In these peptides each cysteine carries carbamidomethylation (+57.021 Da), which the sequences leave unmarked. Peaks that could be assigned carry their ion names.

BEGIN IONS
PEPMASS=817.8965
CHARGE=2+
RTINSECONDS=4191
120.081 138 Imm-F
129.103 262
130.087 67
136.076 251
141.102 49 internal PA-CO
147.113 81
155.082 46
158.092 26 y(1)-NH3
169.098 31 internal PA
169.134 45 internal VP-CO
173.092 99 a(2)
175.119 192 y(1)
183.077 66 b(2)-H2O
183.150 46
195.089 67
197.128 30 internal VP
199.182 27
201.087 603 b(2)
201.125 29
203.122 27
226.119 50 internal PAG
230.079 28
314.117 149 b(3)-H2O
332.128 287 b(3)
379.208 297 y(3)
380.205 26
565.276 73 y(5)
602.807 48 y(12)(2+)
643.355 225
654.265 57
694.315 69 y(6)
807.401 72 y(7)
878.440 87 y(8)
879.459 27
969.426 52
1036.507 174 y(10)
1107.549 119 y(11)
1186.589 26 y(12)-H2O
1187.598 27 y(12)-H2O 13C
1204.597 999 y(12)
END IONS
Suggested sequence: EAMVPAGTALEADFGR (99%)
Mods: none
Monoisotopic mass: 1633.7770 Da
Mass error: +0.9 ppm
Share of listed intensity explained: 74%
Bonds covered: 11 of 15
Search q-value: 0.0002
Protein: Transmembrane protein (DL4130C, F4JLQ2)
Location: 152-167
Observed mass: 1633.778 Da

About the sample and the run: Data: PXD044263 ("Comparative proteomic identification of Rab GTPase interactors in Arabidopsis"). Organism: Arabidopsis thaliana. Recorded for this sample: strain: Col-0; material: roots; treatment: naphthyl acetic acid; dose: 5 µM; time: 3 days after treatment (17 days growth); medium: 0.3x Murashige and Skoog, 1% sucrose, liquid; extract: anti-GFP co-immunoprecipitation of crosslinked microsomes. The enzyme used for digestion was trypsin. Which instrument? Q Exactive.